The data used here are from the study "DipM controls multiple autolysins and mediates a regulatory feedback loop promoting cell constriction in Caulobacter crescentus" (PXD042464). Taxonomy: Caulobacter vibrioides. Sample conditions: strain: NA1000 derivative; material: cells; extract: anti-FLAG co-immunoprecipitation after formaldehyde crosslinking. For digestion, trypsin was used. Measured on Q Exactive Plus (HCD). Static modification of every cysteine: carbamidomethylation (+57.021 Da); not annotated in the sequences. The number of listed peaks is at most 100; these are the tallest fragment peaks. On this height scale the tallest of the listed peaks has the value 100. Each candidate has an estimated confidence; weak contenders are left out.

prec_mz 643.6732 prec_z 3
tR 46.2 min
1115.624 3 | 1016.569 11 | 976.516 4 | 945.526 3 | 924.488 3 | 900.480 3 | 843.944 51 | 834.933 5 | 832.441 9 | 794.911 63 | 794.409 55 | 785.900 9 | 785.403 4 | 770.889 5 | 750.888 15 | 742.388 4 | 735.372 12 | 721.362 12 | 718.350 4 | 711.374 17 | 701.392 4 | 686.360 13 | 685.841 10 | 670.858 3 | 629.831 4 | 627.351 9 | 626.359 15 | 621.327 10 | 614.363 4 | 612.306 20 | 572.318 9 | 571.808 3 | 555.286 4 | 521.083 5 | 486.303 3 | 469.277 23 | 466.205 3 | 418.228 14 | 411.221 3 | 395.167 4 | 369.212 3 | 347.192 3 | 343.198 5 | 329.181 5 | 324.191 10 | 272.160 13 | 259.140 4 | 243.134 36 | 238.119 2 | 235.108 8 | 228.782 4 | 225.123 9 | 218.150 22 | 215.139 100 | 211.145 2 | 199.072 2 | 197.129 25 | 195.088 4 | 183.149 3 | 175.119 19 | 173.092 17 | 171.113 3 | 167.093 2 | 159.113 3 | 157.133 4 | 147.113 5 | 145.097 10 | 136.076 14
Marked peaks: 215.139: a2, 794.911: y14++ M+1, 794.409: y14++, 843.944: y15++, 243.134: b2, 218.150: y2, 612.306: y6, 711.374: y7, 750.888: y13++, 418.228: y4, 136.076: immonium Y, 686.360: y12++, 621.327: y11-NH3++, 324.191: b3-H2O, 225.123: b2-H2O, 572.318: y10++, 785.900: y14-NH3++, 329.181: y3-H2O, 834.933: y15-H2O++, 147.113: y1, 395.167: internal GHAE, 555.286: y5, 629.831: y11++, 785.403: y14-H2O++, 195.088: internal GH, 742.388: y13-NH3++, 924.488: b8-H2O, 347.192: y3, 900.480: y16++, 411.221: b4-H2O, 167.093: internal GH-CO
Peptide candidates:
- EIVSELDRYIVGHAEAK: 0.99
Precursor error: -1.3 ppm
Share of listed intensity explained: 66%
Cleavages seen: 14 of 16
Protein: ATP-dependent protease ATPase subunit HslU (hslU, B8GW06)
Stretches of unproven order: R8-I10